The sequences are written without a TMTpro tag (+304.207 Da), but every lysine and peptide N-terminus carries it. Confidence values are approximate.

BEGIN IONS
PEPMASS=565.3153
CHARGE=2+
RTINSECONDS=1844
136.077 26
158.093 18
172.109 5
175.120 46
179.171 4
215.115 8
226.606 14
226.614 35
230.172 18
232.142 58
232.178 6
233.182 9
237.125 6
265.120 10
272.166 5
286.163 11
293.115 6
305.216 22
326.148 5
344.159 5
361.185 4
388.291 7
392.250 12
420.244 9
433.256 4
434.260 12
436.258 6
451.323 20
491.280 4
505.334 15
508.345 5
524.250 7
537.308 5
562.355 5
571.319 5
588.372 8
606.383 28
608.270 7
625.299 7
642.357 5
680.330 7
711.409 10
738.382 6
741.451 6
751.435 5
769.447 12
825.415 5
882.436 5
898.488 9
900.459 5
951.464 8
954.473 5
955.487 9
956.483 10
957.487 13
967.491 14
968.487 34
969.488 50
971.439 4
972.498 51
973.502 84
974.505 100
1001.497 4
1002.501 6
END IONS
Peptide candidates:
* SITYEGR (prob. 99%)
Modifications: only the fixed ones
Calculated monoisotopic mass: 1128.6100 Da
Precursor mass error: +5.4 ppm
Share of listed intensity explained: 32%
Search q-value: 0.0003
Protein: Zinc phosphodiesterase ELAC protein 2 (Elac2, Q80Y81)
Protein positions: 279-285
Annotated peaks: 175.120 = y1 | 232.142 = y2 | 361.185 = y3 | 524.250 = y4 | 625.299 = y5 | 738.382 = y6 | 392.250 = b1 | 505.334 = b2 | 606.383 = b3 | 769.447 = b4 | 898.488 = b5 | 158.093 = y1-17 | 215.115 = y2-17 | 344.159 = y3-17 | 608.270 = y5-17 | 588.372 = b3-18 | 751.435 = b4-18 | 741.451 = a4 | 136.077 = immonium Y | 305.216 = intact tag

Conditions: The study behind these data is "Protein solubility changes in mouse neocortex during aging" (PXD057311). Sampled organism(s): Mus musculus. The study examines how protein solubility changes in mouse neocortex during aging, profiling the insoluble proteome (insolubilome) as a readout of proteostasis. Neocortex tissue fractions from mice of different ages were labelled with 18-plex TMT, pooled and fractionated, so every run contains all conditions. Sample details: run type: fraction series; material: neocortex; fraction: basic pH fraction 54. Proteins were proteolysed with trypsin. Tandem mass spectra were obtained on Orbitrap Exploris 480 by means of HCD fragmentation.